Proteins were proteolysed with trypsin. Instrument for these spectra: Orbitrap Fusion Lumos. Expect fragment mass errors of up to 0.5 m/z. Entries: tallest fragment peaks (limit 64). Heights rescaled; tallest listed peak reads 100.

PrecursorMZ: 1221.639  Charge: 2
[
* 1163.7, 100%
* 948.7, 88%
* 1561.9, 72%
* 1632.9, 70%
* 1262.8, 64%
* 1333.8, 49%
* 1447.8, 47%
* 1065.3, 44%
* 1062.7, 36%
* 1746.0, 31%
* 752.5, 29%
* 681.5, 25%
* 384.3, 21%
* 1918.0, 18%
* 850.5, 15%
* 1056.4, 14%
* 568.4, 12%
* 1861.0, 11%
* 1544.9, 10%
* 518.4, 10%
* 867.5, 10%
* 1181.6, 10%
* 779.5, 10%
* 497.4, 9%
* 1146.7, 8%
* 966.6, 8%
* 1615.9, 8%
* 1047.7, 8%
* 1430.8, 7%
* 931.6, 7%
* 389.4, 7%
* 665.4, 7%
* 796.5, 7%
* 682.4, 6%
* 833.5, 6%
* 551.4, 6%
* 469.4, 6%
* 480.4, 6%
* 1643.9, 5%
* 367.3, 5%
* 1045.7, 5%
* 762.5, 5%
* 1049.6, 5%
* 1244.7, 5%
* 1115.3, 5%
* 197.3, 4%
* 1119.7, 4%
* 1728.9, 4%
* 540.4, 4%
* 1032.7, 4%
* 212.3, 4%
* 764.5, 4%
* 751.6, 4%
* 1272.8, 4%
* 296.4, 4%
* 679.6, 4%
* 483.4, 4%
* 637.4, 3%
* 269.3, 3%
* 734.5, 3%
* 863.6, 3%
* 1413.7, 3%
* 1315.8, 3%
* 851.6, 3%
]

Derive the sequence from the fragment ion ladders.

The precursor appears at m/z 1221.639 with charge 2+; its neutral mass is 2441.263 Da.

y series, read from the C-terminus, beginning at water plus a proton (19.018):
y(n) 389.4: +370.4 = a gap (residues unknown)
y(n) 518.4: +129.0 = E
y(n) 681.5: +163.1 = Y
y(n) 752.5: +71.0 = A
y(n) 851.6: +99.1 = V
y(n) 948.7: +97.1 = P
y(n) 1062.7: +114.0 = N
y(n) 1163.7: +101.0 = T
y(n) 1262.8: +99.1 = V
y(n) 1333.8: +71.0 = A
y(n) 1447.8: +114.0 = N
y(n) 1561.9: +114.1 = N
y(n) 1632.9: +71.0 = A
y(n) 1746.0: +113.1 = L/I
y(n) 1861.0: +115.0 = D
y(n) 1918.0: +57.0 = G
Interval from the last y ion to the full peptide (MH+): 524.3 = a gap (residues unknown)

From these steps alone: <gap 524.3>GDLANNAVTNPVAYE<gap 370.4>. Each L may be isoleucine.

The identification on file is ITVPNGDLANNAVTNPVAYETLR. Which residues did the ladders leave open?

ITVPN accounts for the 524.3 gap (calc. 524.296).
TLR accounts for the 370.4 gap (calc. 370.233).
Calculated mass 2441.255 Da; observed 2441.263 Da.

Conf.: 0.99
What each peak is:
ion	m/z
y3	389.4
y4	518.4
y5	681.5
y6	752.5
y7	851.6
y8	948.7
y9	1062.7
y10	1163.7
y11	1262.8
y12	1333.8
y13	1447.8
y14	1561.9
y15	1632.9
y16	1746.0
y17	1861.0
y18	1918.0
y20++	1065.3
y6-H2O	734.5
y7-H2O	833.5
y8-NH3	931.6
y9-NH3	1045.7
y10-NH3	1146.7
y11-H2O	1244.7
y12-H2O	1315.8
y13-NH3	1430.8
y14-NH3	1544.9
y15-NH3	1615.9
y16-NH3	1728.9
b2-H2O	197.3
b3-H2O	296.4
b7-H2O	679.6
b9-H2O	863.6
a5	497.4
y5 isotope	682.4